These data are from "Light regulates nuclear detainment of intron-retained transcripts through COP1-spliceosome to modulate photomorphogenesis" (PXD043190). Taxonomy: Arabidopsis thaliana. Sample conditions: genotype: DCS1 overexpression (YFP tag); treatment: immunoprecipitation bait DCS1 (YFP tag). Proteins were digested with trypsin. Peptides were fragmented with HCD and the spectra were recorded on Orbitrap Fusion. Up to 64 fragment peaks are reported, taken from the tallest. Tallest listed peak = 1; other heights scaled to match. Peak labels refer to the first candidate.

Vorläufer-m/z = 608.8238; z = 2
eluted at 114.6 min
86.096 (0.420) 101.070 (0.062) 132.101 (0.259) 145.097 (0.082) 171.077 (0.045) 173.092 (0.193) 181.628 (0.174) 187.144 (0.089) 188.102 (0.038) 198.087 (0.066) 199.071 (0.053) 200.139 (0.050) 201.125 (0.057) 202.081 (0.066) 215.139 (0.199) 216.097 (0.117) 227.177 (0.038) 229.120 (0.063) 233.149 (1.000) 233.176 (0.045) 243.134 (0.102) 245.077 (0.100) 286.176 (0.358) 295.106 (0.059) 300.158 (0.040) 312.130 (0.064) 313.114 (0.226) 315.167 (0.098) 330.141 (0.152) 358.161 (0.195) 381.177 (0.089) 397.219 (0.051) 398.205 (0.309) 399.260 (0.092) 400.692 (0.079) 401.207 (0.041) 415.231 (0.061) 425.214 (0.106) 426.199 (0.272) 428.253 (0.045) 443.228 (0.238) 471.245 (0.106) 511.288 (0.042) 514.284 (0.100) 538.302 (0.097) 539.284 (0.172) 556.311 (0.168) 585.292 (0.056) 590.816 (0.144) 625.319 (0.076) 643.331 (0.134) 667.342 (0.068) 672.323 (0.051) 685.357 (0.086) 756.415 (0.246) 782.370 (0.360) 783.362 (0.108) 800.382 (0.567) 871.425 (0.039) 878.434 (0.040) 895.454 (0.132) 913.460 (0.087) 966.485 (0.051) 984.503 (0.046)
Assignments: 132.10 -> y1 | 233.15 -> y2 | 216.10 -> b2 | 330.14 -> b3 | 443.23 -> b4 | 556.31 -> b5 | 685.36 -> b6 | 800.38 -> b7 | 913.46 -> b8 | 984.50 -> b9 | 215.14 -> y2-H2O | 286.18 -> y3-H2O | 399.26 -> y4-H2O | 514.28 -> y5-H2O | 643.33 -> y6-H2O | 756.42 -> y7-H2O | 198.09 -> b2-H2O | 199.07 -> b2-NH3 | 312.13 -> b3-H2O | 313.11 -> b3-NH3 | 425.21 -> b4-H2O | 426.20 -> b4-NH3 | 538.30 -> b5-H2O | 539.28 -> b5-NH3 | 667.34 -> b6-H2O | 782.37 -> b7-H2O | 783.36 -> b7-NH3 | 895.45 -> b8-H2O | 966.49 -> b9-H2O | 101.07 -> a1 | 188.10 -> a2 | 415.23 -> a4 | 145.10 -> int(AT-CO) | 173.09 -> int(AT) | 201.13 -> int(DL-CO) | 202.08 -> int(SN) | 227.18 -> int(IL) | 229.12 -> int(DL) | 243.13 -> int(LE) | 245.08 -> int(ED) | 300.16 -> int(DLA) | 315.17 -> int(SNI) | 358.16 -> int(LED) | 401.21 -> int(DLAT) | 428.25 -> int(SNIL) | 471.25 -> int(ILED) | 86.10 -> L/I immonium
Best hit: QSNILEDLATL (very high)
Modifications: none | Precursor mass error: -1.3 ppm | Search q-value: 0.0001 | Specificity: one end was not made by the enzyme